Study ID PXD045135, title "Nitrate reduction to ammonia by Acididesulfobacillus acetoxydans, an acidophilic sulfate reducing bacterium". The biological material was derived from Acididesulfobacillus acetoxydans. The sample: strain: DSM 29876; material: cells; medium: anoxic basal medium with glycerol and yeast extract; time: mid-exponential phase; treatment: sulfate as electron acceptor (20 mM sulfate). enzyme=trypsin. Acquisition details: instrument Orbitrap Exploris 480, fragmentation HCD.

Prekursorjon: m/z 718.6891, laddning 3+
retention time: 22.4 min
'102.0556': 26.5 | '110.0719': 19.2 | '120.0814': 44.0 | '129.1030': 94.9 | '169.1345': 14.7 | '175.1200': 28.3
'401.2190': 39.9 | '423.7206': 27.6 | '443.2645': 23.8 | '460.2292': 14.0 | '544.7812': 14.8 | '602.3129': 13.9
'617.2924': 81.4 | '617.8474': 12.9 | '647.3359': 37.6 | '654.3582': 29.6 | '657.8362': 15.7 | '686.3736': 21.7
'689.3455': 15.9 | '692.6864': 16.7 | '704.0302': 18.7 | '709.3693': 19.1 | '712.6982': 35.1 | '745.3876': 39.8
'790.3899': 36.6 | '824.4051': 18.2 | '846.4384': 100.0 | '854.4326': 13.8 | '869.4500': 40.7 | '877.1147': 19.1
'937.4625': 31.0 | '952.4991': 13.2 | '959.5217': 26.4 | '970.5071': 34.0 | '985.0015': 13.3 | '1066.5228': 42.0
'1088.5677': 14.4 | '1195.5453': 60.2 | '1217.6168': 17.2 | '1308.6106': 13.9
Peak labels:
y_1 +R: 175.1200
y_3 +PE: 401.2190
y_5 +SE: 617.2924
y_6 +K: 745.3876
y_7 +T: 846.4384
y_7++: 423.7206
y_8 +I: 959.5217
y_9 +E: 1088.5677
y_9++: 544.7812
y_10 +E: 1217.6168
b_5: 602.3129
b_6 +S: 689.3455
b_7 +T: 790.3899
b_8 +F: 937.4625
b_10 +EE: 1195.5453
b_8-H2O++: 460.2292
prec-H2O+++: 712.6982
E immonium: 102.0556
F immonium: 120.0814
Top candidate: RQMSVSTFEEITKSEPER
Assignment confidence: 99%
Calculated mass: 2153.0423 Da
Bond coverage: 11 of 17
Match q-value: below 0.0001
Organism: Acididesulfobacillus acetoxydans
Neutral mass: 2153.045 Da